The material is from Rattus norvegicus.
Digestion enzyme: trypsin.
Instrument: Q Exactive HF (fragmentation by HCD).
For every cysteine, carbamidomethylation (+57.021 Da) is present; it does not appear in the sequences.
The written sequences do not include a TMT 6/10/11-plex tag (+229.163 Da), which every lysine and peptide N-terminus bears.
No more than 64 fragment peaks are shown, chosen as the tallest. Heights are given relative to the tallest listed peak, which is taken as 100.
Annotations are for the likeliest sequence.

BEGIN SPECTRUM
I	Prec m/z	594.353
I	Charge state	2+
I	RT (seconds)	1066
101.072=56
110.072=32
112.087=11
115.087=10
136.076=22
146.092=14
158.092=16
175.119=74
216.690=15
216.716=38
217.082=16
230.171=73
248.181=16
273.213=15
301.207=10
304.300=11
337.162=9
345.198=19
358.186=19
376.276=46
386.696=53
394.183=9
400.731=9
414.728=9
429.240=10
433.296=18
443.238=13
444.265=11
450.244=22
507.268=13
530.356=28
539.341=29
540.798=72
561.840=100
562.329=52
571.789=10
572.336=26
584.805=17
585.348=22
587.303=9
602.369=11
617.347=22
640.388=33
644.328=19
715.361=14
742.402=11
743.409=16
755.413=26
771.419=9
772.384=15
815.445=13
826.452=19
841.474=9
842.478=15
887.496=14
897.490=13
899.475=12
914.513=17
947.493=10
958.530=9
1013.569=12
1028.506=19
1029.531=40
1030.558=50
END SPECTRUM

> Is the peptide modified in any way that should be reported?
Modifications to report: none.

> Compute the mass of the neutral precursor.
(m/z − 1.00728) × 2 = 1186.691 Da.

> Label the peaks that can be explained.
175.12 [y1 +R] | 887.50 [y8] | 301.21 [b1 +A] | 617.35 [b4 +TNT] | 815.45 [b6 +PT] | 914.51 [b7 +V] | 1013.57 [b8 +V] | 158.09 [y1-NH3] | 897.49 [b7-NH3] | 273.21 [a1] | 585.35 [parent-H2O^2+] | 112.09 [immonium R-NH3] | 230.17 [intact tag]

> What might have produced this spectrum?
ATNTPTVVR
Est. probability: 98%
Runners-up: none

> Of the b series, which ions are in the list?
b1, b4, b6, b7 and b8.

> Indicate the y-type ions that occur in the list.
y1 and y8.